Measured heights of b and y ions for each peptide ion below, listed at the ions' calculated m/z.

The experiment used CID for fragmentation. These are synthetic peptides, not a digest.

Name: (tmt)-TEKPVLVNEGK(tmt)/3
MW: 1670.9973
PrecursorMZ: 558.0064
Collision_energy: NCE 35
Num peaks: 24
338.695 10 y4++
343.208 7 b4++
376.276 41 y1
388.229 7 y5++
392.742 14 b5++
433.297 66 y2
444.771 21 y6++
449.284 45 b6++
460.260 3 b2
494.305 14 y7++
498.818 100 b7++
542.832 90 y8++
562.340 14 y3
588.355 28 b3
620.361 79 b9++
648.872 21 b10++
671.401 3 y10++
676.383 62 y4
685.408 14 b4
775.451 17 y5
784.477 7 b5
888.535 7 y6
897.561 10 b6
996.629 7 b7

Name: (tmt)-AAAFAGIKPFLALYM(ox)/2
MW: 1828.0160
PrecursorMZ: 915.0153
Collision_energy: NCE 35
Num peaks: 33
301.207 3 b1
329.117 7 y2
372.244 9 b2
442.201 3 y3
443.282 9 b3
513.238 3 y4
556.315 1 y9++
584.825 1 y10++
590.350 19 b4
602.358 3 b10++
626.322 10 y5
658.900 4 b11++
661.387 26 b5
694.419 10 b12++
718.409 34 b6
729.397 3 y13++
750.961 31 b13++
764.915 3 y14++
773.390 4 y6
831.493 100 b7
832.492 96 b14++
870.443 33 y7
959.588 34 b8
998.538 9 y8
1168.643 4 y10
1203.709 4 b10
1239.681 3 y11
1316.793 9 b11
1386.749 1 y12
1387.830 9 b12
1457.786 1 y13
1500.914 7 b13
1528.823 1 y14

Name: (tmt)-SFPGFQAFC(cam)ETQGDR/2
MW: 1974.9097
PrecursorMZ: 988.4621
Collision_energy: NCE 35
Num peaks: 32
317.202 13 b1
347.167 2 y3
433.177 2 y7++
464.271 31 b2
475.226 2 y4
542.230 3 y9++
561.323 2 b3
576.274 18 y5
618.345 13 b4
679.793 1 y11++
705.316 6 y6
708.304 2 y12++
756.830 11 y13++
765.413 10 b5
830.365 13 y14++
865.347 12 y7
893.472 19 b6
964.509 21 b7
1012.415 17 y8
1083.452 21 y9
1111.577 13 b8
1211.511 13 y10
1271.608 6 b9
1358.579 14 y11
1400.651 18 b10
1415.601 11 y12
1501.698 5 b11
1512.654 100 y13
1629.757 4 b12
1659.722 15 y14
1686.778 1 b13
1801.805 28 b14

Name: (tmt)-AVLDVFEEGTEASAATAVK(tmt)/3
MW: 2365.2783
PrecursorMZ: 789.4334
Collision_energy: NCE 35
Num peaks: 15
376.276 48 y1
474.290 8 y8++
475.344 100 y2
546.381 20 y3
628.387 5 b4
647.429 18 y4
718.466 12 y5
727.455 10 b5
746.888 12 y13++
874.524 5 b6
876.535 2 y7
947.572 10 y8
1003.566 5 b7
1132.609 5 b8
1419.720 5 b11

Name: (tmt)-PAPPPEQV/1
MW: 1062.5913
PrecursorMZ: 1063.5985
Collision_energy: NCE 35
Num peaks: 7
398.260 9 b2
472.240 6 y4
495.313 2 b3
569.293 21 y5
666.346 100 y6
818.461 10 b6
946.520 14 b7

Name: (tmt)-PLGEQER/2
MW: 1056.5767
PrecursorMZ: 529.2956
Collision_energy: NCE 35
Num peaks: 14
175.119 33 y1
304.162 8 y2
309.646 2 y5++
327.223 4 b1
366.188 3 y6++
432.220 44 y3
440.307 40 b2
497.328 100 b3
561.263 6 y4
618.284 22 y5
626.371 61 b4
731.368 12 y6
754.430 25 b5
883.472 60 b6

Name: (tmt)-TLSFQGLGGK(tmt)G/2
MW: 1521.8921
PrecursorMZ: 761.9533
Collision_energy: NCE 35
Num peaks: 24
331.218 15 b1
359.226 4 y6++
423.256 2 y7++
433.297 7 y2
444.302 20 b2
490.319 13 y3
496.790 3 y8++
531.334 44 b3
540.306 3 y9++
547.340 38 y4
596.848 12 y10++
660.424 28 y5
678.402 26 b4
717.446 100 y6
724.437 77 b10++
806.461 27 b5
845.504 24 y7
863.482 20 b6
976.567 27 b7
992.573 23 y8
1033.588 11 b8
1079.605 34 y9
1090.609 5 b9
1192.689 16 y10

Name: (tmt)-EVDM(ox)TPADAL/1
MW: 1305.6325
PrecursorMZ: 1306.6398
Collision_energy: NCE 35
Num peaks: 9
458.281 5 b2
486.256 2 y5
573.308 47 b3
720.344 8 b4
821.391 29 b5
948.434 1 y9
989.481 6 b7
1104.508 100 b8
1175.545 30 b9

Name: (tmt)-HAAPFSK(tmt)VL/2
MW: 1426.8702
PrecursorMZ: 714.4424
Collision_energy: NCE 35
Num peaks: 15
231.170 2 y2
367.229 34 b1
438.266 48 b2
509.303 68 b3
588.428 5 y3
599.361 45 b7++
606.356 1 b4
648.895 69 b8++
675.460 8 y4
753.424 3 b5
822.529 5 y5
840.457 2 b6
919.581 100 y6
990.619 43 y7
1061.656 44 y8